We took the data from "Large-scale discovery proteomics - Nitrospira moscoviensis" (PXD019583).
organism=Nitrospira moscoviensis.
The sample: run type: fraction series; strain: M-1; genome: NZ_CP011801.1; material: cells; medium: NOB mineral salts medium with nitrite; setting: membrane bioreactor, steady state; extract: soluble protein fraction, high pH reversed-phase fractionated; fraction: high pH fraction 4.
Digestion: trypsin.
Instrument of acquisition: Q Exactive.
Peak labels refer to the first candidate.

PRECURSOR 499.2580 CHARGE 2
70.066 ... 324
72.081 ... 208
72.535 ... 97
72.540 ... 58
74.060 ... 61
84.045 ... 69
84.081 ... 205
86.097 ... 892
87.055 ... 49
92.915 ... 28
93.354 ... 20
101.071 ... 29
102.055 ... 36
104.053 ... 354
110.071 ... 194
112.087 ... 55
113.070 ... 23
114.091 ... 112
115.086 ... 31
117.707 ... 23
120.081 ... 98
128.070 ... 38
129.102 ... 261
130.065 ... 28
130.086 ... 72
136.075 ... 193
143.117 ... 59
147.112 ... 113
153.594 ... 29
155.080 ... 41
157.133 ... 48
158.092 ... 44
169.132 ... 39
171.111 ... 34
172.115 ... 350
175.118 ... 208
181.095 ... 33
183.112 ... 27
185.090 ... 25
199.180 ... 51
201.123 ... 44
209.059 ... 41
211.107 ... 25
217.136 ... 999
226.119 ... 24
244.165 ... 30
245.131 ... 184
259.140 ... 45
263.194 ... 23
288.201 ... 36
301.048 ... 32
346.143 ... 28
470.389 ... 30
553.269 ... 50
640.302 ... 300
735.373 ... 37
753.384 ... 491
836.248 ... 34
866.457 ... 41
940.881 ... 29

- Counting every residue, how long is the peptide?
  Residues: 8.

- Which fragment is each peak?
  175.118 = y1 +R, 553.269 = y4 +NYT, 640.302 = y5 +S, 753.384 = y6 +I, 245.131 = b2 +MI, 158.092 = y1-NH3, 259.140 = y2-NH3, 735.373 = y6-H2O, 217.136 = a2, 183.112 = int. IS-H2O, 201.123 = int. IS, 74.060 = imm T, 86.097 = imm L/I, 87.055 = imm N, 104.053 = imm M, 112.087 = imm R-NH3, 136.075 = imm Y

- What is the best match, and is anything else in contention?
  MIISNYTR
Conf.: confident

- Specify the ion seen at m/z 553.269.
  At m/z 553.269 the ion is y4, which denotes the last 4 residues (NYTR), charge 1+.